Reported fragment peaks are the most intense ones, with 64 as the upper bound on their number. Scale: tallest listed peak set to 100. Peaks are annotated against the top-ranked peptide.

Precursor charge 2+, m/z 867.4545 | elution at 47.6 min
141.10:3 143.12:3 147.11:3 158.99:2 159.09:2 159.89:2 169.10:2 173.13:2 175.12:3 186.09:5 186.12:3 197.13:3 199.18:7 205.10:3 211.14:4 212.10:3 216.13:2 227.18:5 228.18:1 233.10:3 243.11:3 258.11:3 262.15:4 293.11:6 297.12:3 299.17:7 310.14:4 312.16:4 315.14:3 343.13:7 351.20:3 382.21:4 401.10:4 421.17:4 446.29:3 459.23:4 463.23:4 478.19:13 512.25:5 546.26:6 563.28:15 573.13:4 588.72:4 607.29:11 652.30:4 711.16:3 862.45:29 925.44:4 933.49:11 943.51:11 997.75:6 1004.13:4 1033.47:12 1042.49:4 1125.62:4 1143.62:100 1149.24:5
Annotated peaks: [(147.11, "y1"), (351.20, "y3"), (652.30, "y5"), (862.45, "y7"), (933.49, "y8"), (1143.62, "y10"), (293.11, "b2"), (421.17, "b3"), (478.19, "b4"), (186.12, "y2-H2O"), (1125.62, "y10-H2O"), (141.10, "int AP-CO"), (169.10, "int AP"), (186.09, "int QG"), (211.14, "int IP"), (258.11, "int EQ"), (299.17, "int QGI"), (512.25, "int PLWD"), (159.09, "imm(W)")]
Candidates, best first:
- YEQGIPLAPLWDFGK - 99%
Modified residues: none
Molecular formula: C84H120N18O22
Error: +6.9 ppm
Explained intensity: 55%
Precursor neutral mass: 1732.894 Da
Termini: one end was not made by the enzyme
Stretches of unproven order: Y1-E2, P6-L7, P9-L10, W11-D12, F13-G14

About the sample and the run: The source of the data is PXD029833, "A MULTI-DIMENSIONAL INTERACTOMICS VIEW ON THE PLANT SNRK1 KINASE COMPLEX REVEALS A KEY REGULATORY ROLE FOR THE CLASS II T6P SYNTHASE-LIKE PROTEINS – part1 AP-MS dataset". Sample source (organism): Arabidopsis thaliana. The sample was digested using trypsin.